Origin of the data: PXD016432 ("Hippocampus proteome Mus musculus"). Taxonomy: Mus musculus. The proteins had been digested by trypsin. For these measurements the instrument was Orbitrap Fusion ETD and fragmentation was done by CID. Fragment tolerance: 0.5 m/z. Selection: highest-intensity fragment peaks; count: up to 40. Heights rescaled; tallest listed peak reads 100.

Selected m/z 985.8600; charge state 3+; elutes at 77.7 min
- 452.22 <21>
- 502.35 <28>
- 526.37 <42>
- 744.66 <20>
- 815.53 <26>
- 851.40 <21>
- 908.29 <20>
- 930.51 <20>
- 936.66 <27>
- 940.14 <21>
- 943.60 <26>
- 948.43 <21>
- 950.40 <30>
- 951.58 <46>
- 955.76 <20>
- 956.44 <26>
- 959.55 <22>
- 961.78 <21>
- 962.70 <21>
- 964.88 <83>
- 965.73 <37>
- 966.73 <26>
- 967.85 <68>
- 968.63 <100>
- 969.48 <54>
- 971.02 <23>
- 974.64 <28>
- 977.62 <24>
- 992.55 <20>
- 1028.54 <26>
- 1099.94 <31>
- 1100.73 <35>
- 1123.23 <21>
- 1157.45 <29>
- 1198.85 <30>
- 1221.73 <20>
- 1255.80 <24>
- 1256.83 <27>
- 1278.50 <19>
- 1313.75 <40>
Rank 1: [Carbamyl]-VAGMLQNFEGNAVAAIAGGLVDAEALVALK
Match confidence: 35%
Competing matches: other [65%]
What each peak is: y10 = 1028.54, y12 = 1198.85, y13 = 1255.80, y23^2+ = 1099.94, y24^2+ = 1157.45, b16^2+ = 815.53, b17^2+ = 851.40, b19^2+ = 908.29, b20^2+ = 964.88, y5-NH3 = 526.37, b20-H2O^2+ = 955.76